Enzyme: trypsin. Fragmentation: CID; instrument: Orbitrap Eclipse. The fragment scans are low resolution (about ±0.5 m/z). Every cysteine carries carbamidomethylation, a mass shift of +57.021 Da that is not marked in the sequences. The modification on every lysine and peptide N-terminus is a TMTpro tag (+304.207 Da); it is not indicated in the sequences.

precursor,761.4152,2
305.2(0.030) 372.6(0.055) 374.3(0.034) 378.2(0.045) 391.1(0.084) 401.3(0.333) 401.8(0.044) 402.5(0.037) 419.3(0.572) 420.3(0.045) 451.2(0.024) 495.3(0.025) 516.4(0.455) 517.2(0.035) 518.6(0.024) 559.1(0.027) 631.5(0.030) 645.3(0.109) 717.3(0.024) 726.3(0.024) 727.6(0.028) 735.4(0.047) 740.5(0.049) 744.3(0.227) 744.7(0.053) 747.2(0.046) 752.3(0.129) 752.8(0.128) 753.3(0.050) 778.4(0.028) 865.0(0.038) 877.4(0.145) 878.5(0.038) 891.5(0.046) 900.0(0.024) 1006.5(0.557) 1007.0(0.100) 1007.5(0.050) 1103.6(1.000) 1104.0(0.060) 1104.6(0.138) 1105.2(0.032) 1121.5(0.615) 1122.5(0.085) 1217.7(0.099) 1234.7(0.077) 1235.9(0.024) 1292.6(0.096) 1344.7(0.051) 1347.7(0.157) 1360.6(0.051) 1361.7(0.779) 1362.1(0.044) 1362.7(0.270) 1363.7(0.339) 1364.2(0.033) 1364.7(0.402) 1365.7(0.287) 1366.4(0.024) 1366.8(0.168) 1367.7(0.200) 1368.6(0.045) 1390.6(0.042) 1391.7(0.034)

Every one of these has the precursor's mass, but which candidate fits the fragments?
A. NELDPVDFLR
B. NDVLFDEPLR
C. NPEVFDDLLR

The answer is C, NPEVFDDLLR. The matched b and y ions number 4 for A, 5 for B and 14 for C.

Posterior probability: 0.99
Assigned peaks: 401.3 y3, 631.5 y5, 778.4 y6, 877.4 y7, 1006.5 y8, 1103.6 y9, 419.3 b1, 645.3 b3, 744.3 b4, 891.5 b5, 1121.5 b7, 1234.7 b8, 1347.7 b9, 726.3 b4-H2O, 1217.7 b8-NH3, 391.1 a1, 516.4 y4 or b2, 752.3 precursor-H2O++, 420.3 b1 iso1, 878.5 y7 iso1, 1122.5 b7 iso1